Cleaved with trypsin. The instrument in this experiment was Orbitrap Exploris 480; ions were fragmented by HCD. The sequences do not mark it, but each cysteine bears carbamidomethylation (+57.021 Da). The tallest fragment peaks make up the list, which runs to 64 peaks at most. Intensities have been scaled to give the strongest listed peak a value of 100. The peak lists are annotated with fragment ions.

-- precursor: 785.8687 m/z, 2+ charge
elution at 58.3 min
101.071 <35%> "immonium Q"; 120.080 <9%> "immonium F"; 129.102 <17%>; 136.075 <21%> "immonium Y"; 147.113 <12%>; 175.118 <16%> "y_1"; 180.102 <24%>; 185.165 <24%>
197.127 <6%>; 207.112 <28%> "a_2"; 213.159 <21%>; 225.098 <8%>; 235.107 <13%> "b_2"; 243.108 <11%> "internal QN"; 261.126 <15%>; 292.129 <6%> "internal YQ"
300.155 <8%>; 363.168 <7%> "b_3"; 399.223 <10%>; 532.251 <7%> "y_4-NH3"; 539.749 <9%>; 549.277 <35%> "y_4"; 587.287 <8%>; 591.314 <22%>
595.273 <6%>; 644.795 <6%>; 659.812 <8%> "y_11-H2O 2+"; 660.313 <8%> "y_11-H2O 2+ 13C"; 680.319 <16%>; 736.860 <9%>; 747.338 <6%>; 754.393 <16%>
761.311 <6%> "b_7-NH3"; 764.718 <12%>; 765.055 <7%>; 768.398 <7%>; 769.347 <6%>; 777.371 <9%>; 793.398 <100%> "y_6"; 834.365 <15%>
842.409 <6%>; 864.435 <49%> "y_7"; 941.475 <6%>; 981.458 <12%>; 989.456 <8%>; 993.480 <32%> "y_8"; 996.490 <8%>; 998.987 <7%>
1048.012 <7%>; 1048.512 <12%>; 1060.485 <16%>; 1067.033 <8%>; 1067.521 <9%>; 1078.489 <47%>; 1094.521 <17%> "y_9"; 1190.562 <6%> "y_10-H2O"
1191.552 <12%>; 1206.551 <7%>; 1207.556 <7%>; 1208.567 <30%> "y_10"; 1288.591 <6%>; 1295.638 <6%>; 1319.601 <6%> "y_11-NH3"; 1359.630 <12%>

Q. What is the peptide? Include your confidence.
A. AYQNTEAPFPNYR
Confidence: 99%
Next best: none
Probable second peptide in the scan: VLADLAM(ox)NHPEAFK, 2+, precursor 786.40. Ions: y_1 147.113, b_2 213.159, b_4 399.223, y_5 591.314, y_7 842.409, y_8 989.456, y_9 1060.485, y_11 1288.591, y_12 1359.630